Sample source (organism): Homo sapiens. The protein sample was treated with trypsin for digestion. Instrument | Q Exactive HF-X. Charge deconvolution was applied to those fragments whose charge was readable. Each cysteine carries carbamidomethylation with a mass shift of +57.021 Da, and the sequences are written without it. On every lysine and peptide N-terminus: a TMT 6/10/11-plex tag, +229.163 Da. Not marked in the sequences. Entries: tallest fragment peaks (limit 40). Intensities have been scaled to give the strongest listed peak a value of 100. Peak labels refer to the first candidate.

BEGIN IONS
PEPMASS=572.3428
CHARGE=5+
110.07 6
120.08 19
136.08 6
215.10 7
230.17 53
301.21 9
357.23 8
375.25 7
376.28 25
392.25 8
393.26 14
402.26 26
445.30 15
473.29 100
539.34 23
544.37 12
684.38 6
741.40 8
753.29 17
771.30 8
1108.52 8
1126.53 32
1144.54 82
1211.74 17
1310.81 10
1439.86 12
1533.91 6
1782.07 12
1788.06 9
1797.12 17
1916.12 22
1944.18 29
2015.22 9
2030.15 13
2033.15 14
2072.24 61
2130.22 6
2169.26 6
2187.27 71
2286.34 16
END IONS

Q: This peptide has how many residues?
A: 18 amino acid residues.

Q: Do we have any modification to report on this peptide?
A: No modification to report.

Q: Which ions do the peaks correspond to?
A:
| m/z | ion |
|---|---|
| 120.08 | imm(F) |
| 136.08 | imm(Y) |
| 215.10 | int. VD |
| 230.17 | intact tag |
| 301.21 | b1 |
| 376.28 | y1 |
| 402.26 | b2 |
| 445.30 | a3 |
| 473.29 | b3 |
| 539.34 | y2 |
| 741.40 | y4 |
| 1211.74 | y6 |
| 1310.81 | y7 |
| 1439.86 | y8 |
| 1797.12 | y9 |
| 1944.18 | y10 |
| 2015.22 | y11 |
| 2072.24 | y12 |
| 2169.26 | y13-H2O |
| 2187.27 | y13 |
| 2286.34 | y14 |

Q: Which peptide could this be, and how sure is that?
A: ATAVVDGAFKEVKLSDYK
Confidence: 99%

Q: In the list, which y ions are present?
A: y1, y2, y4, y6, y7, y8, y9, y10, y11, y12, y13 and y14.

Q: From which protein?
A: Peroxiredoxin-2 (PRDX2, P32119), residues 17 to 34.

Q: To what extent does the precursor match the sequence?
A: The m/z calculates to 572.3427, so the error is +0.1 ppm.